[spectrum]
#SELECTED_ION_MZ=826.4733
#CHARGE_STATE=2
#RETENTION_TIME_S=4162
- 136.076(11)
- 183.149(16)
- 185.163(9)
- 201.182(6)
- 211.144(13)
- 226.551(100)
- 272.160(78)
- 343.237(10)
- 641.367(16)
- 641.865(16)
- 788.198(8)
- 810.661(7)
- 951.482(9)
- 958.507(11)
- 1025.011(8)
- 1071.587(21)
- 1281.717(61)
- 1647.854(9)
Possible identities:
- TGLVPILQQDQQLAK 90%
Modified residues: none
Formula: C73H126N20O23
Theoretical neutral mass: 1650.9305 Da
Error: +1.0 ppm
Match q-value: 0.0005
From protein: General negative regulator of transcription subunit 1 (FOMPIDRAFT_1059574, S8EB64)
Fragment assignments: b3+ 272.16, y11+ 1281.72, y9+ 1071.59, int(PI-CO) 183.15, y11++ 13C 641.87, y11++ 641.37, int(PI) 211.14, y8+ 958.51

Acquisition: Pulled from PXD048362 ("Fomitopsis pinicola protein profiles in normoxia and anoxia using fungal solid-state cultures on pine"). The sample comes from Fomitopsis pinicola. The digesting enzyme was trypsin. Measured on Orbitrap Exploris 480.